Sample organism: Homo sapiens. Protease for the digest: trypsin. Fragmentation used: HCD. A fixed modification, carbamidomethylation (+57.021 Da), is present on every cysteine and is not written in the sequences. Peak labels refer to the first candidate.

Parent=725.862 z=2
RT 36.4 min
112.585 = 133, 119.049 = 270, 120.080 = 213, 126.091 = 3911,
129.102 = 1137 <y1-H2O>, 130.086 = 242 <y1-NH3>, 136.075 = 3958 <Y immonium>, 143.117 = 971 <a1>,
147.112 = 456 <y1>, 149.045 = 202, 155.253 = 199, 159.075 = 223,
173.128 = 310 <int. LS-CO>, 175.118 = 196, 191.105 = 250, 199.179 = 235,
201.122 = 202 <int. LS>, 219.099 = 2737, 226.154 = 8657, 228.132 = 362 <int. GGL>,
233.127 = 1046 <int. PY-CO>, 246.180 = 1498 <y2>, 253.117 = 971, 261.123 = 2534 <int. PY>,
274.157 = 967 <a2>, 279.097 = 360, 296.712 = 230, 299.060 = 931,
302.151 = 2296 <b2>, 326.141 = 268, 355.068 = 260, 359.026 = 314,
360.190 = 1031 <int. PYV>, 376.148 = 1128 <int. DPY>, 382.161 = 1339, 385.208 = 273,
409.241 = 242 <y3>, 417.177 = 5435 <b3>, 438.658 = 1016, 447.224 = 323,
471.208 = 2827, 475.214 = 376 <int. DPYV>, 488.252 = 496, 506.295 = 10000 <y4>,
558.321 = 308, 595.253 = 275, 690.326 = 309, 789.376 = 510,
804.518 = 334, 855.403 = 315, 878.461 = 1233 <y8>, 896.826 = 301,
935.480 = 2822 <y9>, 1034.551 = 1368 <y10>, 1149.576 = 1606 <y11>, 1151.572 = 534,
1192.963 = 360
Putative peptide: (+42.01)-KMDVGGLSDPYVK 0.90; K(+42.01)MDVGGLSDPYVK 0.10
The peaks do not settle the modification site.
Modifications: acetylation on the N-terminus
Molecular formula: C64H103N15O21S
Calculated mass: 1449.7174 Da
Order taken from the database: K1-M2, G6-D9